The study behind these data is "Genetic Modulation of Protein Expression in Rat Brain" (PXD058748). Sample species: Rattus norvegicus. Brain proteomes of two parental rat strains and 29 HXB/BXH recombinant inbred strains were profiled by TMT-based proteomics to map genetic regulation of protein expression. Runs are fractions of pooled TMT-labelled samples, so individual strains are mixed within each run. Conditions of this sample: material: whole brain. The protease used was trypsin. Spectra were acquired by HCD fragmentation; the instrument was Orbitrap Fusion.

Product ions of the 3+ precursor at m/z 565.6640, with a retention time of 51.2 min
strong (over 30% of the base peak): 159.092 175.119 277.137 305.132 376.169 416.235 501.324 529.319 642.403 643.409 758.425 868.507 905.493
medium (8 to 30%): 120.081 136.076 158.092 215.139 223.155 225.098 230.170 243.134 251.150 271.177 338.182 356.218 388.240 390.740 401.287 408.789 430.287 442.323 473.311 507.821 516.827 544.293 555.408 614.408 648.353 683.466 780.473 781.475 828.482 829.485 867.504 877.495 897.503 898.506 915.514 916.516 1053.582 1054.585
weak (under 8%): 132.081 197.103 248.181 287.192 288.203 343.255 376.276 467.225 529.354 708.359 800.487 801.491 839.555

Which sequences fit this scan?
[+229.1629]-GEILWSHLELLR (99%)

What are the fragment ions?
175.12 → y1
288.20 → y2
401.29 → y3
643.41 → y5
780.47 → y6
390.74 → y6^2
867.50 → y7
1053.58 → y8
287.19 → b1
416.24 → b2
529.32 → b3
642.40 → b4
828.48 → b5
915.51 → b6
158.09 → y1-NH3
271.18 → y2-NH3
897.50 → b6-H2O
388.24 → a2
501.32 → a3
614.41 → a4
800.49 → a5
197.10 → int(SH-CO)
215.14 → int(EI-CO)
223.16 → int(HL-CO)
225.10 → int(SH)
243.13 → int(EI)
251.15 → int(HL)
338.18 → int(SHL)
356.22 → int(EIL)
467.23 → int(SHLE)
159.09 → W immonium
230.17 → cleaved tag
801.49 → a5 iso1
916.52 → b6 iso1

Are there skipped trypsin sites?
No site was missed.

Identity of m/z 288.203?
That's y2 at m/z 288.203, in other words the last 2 residues (LR), charge 1+.

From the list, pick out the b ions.
b1, b2, b3, b4, b5 and b6.